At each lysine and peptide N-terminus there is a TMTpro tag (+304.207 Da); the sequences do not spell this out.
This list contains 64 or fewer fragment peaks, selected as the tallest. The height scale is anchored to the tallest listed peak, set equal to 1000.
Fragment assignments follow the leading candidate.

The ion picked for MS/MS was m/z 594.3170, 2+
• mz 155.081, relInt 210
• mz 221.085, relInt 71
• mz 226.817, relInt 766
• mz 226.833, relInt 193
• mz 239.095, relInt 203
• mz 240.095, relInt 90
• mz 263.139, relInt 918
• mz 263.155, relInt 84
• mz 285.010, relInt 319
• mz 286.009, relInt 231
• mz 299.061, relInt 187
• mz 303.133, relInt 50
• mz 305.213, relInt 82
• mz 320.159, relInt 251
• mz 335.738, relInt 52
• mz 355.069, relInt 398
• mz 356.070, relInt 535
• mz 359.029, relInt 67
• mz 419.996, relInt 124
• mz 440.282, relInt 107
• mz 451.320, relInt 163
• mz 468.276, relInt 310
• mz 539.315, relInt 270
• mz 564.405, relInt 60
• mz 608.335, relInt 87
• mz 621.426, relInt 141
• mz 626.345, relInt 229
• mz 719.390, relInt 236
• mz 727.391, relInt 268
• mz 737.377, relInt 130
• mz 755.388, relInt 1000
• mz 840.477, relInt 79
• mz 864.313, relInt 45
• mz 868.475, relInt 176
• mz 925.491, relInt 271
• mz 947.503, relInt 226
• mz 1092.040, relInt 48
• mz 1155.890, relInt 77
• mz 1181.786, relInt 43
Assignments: {"263.14": "y(2)", "320.16": "y(3)", "468.28": "b(1)", "539.32": "b(2)", "626.35": "b(3)", "755.39": "b(4)", "868.48": "b(5)", "925.49": "b(6)", "608.34": "b(3)-H2O", "737.38": "b(4)-H2O", "440.28": "a(1)", "727.39": "a(4)", "840.48": "a(5)", "155.08": "internal GP", "305.21": "cleaved tag"}
Suggested sequence: YASEIGPF
Confidence in the match: 99%
Elemental formula: C50[13C]7H83N9[15N]2O16; Theoretical neutral mass: 1186.6195 Da; Bonds covered: 6 of 7; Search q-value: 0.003; Taxon: Bdellovibrio bacteriovorus; Measured neutral mass: 1186.619 Da

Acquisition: Protease: trypsin. Source instrument: Orbitrap Fusion Lumos.